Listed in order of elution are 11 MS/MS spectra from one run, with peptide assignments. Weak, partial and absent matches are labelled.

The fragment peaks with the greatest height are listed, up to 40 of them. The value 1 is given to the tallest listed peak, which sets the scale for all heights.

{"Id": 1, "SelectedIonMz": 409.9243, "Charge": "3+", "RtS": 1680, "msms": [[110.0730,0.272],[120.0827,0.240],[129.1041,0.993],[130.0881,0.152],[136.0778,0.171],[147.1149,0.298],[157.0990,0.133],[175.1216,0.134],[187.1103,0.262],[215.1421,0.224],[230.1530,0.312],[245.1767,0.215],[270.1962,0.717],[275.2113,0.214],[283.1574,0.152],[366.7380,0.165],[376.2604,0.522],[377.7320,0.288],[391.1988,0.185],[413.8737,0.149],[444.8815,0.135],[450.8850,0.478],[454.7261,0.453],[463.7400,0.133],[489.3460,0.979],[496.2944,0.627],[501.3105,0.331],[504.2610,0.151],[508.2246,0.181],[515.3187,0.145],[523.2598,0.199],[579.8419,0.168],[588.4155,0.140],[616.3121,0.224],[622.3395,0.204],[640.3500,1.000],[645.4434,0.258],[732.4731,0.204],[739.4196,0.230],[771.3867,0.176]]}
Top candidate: RLPESGVITKK (0.99)
Annotation: y1-H2O (129.1041), y1-NH3 (130.0881), y1 (147.1149), GV internal (157.0990), b3-H2O 2+ (175.1216), IT internal (215.1421), TK internal (230.1530), y4 2+ (245.1767), b2 (270.1962), y2 (275.2113), y7 2+ (366.7380), y3 (376.2604), y4 (489.3460), b4 (496.2944), y5 (588.4155), b6-H2O (622.3395), b6 (640.3500), y6 (645.4434), y7 (732.4731), b7 (739.4196)

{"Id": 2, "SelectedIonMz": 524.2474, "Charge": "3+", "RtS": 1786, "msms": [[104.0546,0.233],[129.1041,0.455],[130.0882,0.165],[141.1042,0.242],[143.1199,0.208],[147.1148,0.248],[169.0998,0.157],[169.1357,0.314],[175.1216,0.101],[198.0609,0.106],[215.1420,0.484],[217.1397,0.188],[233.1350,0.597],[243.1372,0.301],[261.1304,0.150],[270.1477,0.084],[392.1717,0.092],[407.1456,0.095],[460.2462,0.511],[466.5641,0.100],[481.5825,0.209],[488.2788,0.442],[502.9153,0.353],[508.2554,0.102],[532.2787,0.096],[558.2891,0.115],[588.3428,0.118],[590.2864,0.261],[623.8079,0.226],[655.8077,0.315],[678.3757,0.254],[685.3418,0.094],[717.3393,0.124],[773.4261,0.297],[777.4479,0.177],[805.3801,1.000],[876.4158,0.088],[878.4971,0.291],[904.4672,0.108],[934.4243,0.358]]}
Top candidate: M[Oxidation]LMM[Oxidation]QMGQKPSEK (0.85); or M[Oxidation]LMMQM[Oxidation]GQKPSEK (0.10)
The peaks do not settle the modification site.
Annotation for the first candidate: imm M (104.0546), y1-H2O (129.1041), y1-NH3 (130.0882), y1 (147.1148), a2 (233.1350), b2 (261.1304), b3 (392.1717), MM[Oxidation]Q internal (407.1456), y4 (460.2462), parent-CH4SO 3+ (502.9153), y9-NH3 2+ (508.2554), y10-CH4SO 2+ (558.2891), y5 (588.3428), y10 2+ (590.2864), y11-CH4SO 2+ (623.8079), y11 2+ (655.8077), y7 (773.4261), y8 (904.4672)
Likely co-fragmented peptide: APTVETTTVK, charge 2, m/z 523.80; its peaks: b2 (169.0998), b3 (270.1477), y6 (678.3757), y7 (777.4479), y8 (878.4971)

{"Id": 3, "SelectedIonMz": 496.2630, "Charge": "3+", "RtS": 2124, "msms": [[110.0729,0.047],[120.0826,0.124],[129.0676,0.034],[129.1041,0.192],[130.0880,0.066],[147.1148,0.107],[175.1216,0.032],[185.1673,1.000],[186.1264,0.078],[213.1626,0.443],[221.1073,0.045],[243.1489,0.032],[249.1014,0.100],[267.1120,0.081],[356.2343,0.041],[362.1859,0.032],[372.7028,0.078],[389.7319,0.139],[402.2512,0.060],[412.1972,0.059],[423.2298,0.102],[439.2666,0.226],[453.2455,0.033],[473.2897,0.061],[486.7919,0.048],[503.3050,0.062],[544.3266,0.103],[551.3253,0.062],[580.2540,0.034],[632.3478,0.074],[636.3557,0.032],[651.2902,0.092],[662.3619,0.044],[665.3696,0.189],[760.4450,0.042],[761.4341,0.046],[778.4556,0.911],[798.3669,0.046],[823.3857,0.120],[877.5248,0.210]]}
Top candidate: EHLVGKPGEFSMR (0.90)
Annotation: imm H (110.0729), imm F (120.0826), y1 (175.1216), b2-H2O (249.1014), b2 (267.1120), b3-H2O (362.1859), y7 2+ (412.1972), y12 3+ (453.2455), b7 (761.4341), y7 (823.3857)
Likely co-fragmented peptide: IVLNKFEK, charge 2, m/z 495.81; its peaks: y1 (147.1148), b2 (213.1626), y3 (423.2298), y4 (551.3253), y5 (665.3696), y6 (778.4556), y7 (877.5248)

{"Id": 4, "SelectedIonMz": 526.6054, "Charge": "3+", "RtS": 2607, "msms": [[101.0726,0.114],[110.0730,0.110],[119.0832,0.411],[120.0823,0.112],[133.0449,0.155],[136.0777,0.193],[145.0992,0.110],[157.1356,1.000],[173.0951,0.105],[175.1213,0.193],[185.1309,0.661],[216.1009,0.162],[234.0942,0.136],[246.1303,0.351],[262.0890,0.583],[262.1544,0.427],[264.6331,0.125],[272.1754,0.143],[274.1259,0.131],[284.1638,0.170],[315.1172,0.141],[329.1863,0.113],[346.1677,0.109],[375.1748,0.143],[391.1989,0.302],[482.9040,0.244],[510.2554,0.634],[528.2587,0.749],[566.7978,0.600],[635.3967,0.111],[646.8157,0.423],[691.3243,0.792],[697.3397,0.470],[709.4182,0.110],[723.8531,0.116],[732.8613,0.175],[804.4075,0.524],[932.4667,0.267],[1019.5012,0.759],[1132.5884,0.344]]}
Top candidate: LATC[Carbamidomethyl]LSQLYHESR (0.99)
Annotation: imm Q (101.0726), imm H (110.0730), imm C(cam) (133.0449), imm Y (136.0777), AT-CO internal (145.0992), a2 (157.1356), AT internal (173.0951), y1 (175.1213), b2 (185.1309), SQ internal (216.1009), TC[Carbamidomethyl]-CO internal (234.0942), C[Carbamidomethyl]L-CO internal (246.1303), TC[Carbamidomethyl] internal (262.0890), y2 (262.1544), y4 2+ (264.6331), C[Carbamidomethyl]L internal (274.1259), LSQ internal (329.1863), y5 2+ (346.1677), TC[Carbamidomethyl]L internal (375.1748), y3 (391.1989), y8 2+ (510.2554), y4 (528.2587), y9 2+ (566.7978), y10 2+ (646.8157), y5 (691.3243), y11 2+ (697.3397), y12-H2O 2+ (723.8531), y12 2+ (732.8613), y6 (804.4075), y7 (932.4667), y8 (1019.5012), y9 (1132.5884)

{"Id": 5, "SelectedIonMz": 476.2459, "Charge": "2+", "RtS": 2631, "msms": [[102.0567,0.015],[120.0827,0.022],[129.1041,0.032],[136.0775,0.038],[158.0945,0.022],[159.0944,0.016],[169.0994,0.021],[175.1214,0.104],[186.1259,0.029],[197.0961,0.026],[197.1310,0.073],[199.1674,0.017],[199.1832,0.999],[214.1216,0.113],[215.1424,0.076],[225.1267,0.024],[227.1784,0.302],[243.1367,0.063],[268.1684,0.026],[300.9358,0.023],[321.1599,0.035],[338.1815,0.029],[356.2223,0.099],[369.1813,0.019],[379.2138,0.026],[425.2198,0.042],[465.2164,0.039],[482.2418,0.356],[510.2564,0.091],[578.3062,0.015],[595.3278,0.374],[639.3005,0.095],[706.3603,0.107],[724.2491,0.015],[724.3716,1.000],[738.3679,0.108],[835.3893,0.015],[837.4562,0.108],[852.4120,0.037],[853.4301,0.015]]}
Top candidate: VNVEMFGR (0.90)
Annotation: imm E (102.0567), imm F (120.0827), y1-NH3 (158.0945), y1 (175.1214), a2 (186.1259), b2-NH3 (197.0961), b2 (214.1216), y3 (379.2138), y4 (510.2564), y5 (639.3005), y6 (738.3679), y7-NH3 (835.3893), y7 (852.4120)
Likely co-fragmented peptide: LIEIGSYR, charge 2, m/z 475.78; its peaks: b2 (227.1784), b3 (356.2223), y3 (425.2198), y4 (482.2418), y5 (595.3278), y6 (724.3716), y7 (837.4562)

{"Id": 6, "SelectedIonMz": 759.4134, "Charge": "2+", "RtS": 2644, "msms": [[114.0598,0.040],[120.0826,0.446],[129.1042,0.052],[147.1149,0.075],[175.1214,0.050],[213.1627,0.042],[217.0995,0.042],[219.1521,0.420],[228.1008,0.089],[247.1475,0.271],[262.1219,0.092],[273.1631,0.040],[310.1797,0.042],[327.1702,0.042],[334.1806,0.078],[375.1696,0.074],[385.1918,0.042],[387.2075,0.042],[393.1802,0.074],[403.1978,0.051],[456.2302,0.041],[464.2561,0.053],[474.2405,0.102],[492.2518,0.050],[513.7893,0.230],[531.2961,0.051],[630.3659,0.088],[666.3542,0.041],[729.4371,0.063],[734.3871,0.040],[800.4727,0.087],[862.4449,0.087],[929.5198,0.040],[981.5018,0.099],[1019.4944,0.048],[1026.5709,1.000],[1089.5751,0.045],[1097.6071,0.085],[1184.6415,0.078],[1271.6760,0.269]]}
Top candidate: FVSSAPEAVVQVER (0.99)
Annotation: imm F (120.0826), y1 (175.1214), a2 (219.1521), b2 (247.1475), b3 (334.1806), a5 (464.2561), b5-H2O (474.2405), b5 (492.2518), y9 2+ (513.7893), y4 (531.2961), y5 (630.3659), y6 (729.4371), y7 (800.4727), y8 (929.5198), y9 (1026.5709), y10 (1097.6071), y11 (1184.6415), y12 (1271.6760)

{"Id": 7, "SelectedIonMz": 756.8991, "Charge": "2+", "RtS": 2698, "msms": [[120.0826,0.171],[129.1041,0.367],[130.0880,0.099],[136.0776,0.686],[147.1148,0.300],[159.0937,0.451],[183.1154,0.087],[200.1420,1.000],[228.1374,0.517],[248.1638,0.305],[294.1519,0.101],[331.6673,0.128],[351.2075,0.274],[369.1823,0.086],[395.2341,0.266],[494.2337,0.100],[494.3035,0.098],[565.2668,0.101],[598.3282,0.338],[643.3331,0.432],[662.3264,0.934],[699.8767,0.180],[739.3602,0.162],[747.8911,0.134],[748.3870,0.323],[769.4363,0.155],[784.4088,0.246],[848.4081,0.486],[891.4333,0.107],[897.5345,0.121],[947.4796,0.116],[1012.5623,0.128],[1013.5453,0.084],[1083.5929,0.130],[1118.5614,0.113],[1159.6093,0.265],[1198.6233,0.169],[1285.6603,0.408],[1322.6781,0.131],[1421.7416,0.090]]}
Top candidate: NLSDADKFQVFTK (0.99)
Annotation: imm F (120.0826), y1-H2O (129.1041), y1-NH3 (130.0880), y1 (147.1148), a2 (200.1420), b2 (228.1374), y2 (248.1638), y3 (395.2341), y4 (494.3035), y11 2+ (643.3331), y12 2+ (699.8767), parent-H2O 2+ (747.8911), parent-NH3 2+ (748.3870), y6 (769.4363), b8 (891.4333), y7 (897.5345), y8 (1012.5623), y9 (1083.5929), b10 (1118.5614), y10 (1198.6233), y11 (1285.6603)
Likely co-fragmented peptide: KIATQDVTSSAGYVWPAAEM[Oxidation]K, charge 3, m/z 757.06; its peaks: y2 (294.1519), y4 (494.2337), y6 (662.3264), y7 (848.4081), y8 (947.4796), b12 (1159.6093), b13 (1322.6781), b14 (1421.7416)

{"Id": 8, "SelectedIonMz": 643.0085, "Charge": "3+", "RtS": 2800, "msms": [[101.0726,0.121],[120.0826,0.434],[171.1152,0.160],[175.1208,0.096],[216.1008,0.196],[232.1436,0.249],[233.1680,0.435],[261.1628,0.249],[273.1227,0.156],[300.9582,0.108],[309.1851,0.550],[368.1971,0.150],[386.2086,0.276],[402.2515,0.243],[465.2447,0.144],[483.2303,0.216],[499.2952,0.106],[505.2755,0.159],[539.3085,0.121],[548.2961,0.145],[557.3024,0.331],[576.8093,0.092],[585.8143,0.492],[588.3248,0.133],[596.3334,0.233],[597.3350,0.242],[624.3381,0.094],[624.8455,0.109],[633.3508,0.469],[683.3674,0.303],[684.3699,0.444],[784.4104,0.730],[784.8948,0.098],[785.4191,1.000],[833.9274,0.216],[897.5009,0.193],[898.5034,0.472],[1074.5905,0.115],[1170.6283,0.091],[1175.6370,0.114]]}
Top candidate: LFVDNYTGDSGKLEQLK (0.60)
Annotation: imm Q (101.0726), imm F (120.0826), a2 (233.1680), b2 (261.1628), y4-H2O (499.2952), y11 2+ (588.3248), y15 2+ (833.9274), y10 (1074.5905), y11 (1175.6370)

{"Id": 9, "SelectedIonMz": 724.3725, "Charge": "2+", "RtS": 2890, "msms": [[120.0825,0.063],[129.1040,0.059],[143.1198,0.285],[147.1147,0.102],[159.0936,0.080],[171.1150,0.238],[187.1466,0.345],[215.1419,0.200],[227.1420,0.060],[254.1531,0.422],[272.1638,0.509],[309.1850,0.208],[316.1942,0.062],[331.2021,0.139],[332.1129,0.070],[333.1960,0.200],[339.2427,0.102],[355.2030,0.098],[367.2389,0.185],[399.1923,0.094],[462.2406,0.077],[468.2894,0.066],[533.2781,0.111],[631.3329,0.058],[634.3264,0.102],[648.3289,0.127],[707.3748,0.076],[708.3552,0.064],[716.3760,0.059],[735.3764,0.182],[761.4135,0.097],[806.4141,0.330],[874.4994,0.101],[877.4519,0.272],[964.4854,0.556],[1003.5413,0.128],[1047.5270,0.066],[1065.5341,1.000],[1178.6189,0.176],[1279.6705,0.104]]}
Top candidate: ESDIELLTTDPSK (0.90)
Annotation: y1-H2O (129.1040), y1 (147.1147), y3 (331.2021), b3 (332.1129), y6 (648.3289), y7 (761.4135), y8 (874.4994), y9 (1003.5413)

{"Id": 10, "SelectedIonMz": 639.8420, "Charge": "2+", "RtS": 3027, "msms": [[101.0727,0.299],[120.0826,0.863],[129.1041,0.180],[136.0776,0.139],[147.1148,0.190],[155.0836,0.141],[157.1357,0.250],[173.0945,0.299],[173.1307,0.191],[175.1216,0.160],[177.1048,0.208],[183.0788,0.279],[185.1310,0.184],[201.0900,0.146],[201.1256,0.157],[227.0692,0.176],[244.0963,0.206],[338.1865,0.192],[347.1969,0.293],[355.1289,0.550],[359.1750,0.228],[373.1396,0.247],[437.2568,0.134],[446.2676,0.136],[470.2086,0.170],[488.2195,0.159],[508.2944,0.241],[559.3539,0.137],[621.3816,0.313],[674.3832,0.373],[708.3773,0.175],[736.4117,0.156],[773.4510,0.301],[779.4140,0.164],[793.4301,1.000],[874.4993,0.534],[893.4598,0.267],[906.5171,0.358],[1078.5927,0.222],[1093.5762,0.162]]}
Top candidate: EAGFTVDLVAEK (0.99)
Annotation: imm F (120.0826), y1-H2O (129.1041), y1 (147.1148), a2 (173.0945), b2-H2O (183.0788), b2 (201.0900), y3 (347.1969), y4 (446.2676), b5-H2O (488.2195), y5 (559.3539), y6 (674.3832), y7 (773.4510), y8 (874.4993), y10 (1078.5927)

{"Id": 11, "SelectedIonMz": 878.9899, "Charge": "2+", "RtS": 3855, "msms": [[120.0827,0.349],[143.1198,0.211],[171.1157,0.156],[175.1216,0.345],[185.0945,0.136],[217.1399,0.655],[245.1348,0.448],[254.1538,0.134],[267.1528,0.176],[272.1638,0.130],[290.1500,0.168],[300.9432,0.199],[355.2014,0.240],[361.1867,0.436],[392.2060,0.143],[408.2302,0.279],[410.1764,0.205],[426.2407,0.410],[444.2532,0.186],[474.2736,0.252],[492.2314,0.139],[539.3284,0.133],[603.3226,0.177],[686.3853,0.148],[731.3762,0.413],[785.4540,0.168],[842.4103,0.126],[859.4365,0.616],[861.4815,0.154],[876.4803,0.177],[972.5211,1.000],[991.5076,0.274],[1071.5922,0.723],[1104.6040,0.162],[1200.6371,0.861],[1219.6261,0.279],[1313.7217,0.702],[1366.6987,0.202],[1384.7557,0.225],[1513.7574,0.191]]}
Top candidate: GITTALEVLQQEIADR (0.99)
Annotation: a2 (143.1198), b2 (171.1157), y1 (175.1216), b3-H2O (254.1538), b3 (272.1638), y2 (290.1500), b4-H2O (355.2014), y3 (361.1867), b5-H2O (426.2407), b5 (444.2532), y4 (474.2736), b6-H2O (539.3284), y5 (603.3226), b7 (686.3853), y6 (731.3762), b8 (785.4540), y7-NH3 (842.4103), y7 (859.4365), y8 (972.5211), y9 (1071.5922), y10 (1200.6371), y11 (1313.7217), y12 (1384.7557)
Likely co-fragmented peptide: MIFFDIDGTLLTDEK, charge 2, m/z 879.45; its peaks: b2 (245.1348), b3 (392.2060), y8 (876.4803), y9 (991.5076), y11 (1219.6261), y12 (1366.6987), y13 (1513.7574)

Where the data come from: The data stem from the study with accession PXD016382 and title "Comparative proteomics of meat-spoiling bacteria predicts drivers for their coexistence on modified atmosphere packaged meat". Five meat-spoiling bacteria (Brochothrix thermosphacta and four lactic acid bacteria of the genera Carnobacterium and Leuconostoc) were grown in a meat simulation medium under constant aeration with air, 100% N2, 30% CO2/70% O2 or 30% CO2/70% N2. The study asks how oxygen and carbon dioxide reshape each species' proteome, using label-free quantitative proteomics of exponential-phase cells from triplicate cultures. Conditions of this sample: material: bacterial cells; medium: meat simulation medium; time: exponential growth phase. Enzymatic digestion was performed using trypsin. Spectra were acquired by HCD fragmentation; the instrument was Q Exactive HF-X.